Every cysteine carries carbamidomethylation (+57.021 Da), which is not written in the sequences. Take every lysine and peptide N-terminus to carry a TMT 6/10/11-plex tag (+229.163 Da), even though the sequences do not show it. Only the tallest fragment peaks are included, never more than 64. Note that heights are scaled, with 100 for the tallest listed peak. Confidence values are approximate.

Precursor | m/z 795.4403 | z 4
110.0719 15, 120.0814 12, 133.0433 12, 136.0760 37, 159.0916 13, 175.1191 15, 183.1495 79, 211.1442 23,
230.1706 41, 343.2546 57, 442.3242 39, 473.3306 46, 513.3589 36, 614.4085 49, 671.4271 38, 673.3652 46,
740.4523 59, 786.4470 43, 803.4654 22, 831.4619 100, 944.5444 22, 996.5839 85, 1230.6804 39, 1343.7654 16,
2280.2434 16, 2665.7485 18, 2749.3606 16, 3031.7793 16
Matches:
1. IVATGCIPLTLGGDHTIAYPILQAVAER: 0.99
Calculated mass: 3177.7423 Da
Cleavages seen: 14 of 27
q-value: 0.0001
Protein match: Agmatinase, mitochondrial (agmat, Q08C97)
Location: 162-189
Protein's organism: Danio rerio
Neutral mass: 3177.732 Da
Stretches of unproven order: P8-T16, A18-Y19, Q23-E27
Ion assignments: 175.1191 y1+ | 673.3652 y6+ | 786.4470 y7+ | 996.5839 y9+ | 1230.6804 y11+ | 1343.7654 y12+ | 343.2546 b1+ | 442.3242 b2+ | 513.3589 b3+ | 614.4085 b4+ | 671.4271 b5+ | 831.4619 b6+ | 944.5444 b7+ | 2280.2434 b20+ | 803.4654 a6+ | 183.1495 int. IP-CO | 211.1442 int. IP | 110.0719 H immonium | 133.0433 C(cam) immonium | 136.0760 Y immonium | 230.1706 whole tag

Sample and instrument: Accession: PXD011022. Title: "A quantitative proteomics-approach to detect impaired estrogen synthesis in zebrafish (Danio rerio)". The sample was sourced from Danio rerio. Sample conditions: material: liver; time: 21 days exposure. Enzymatic digestion was performed using trypsin. The instrument in this experiment was Q Exactive.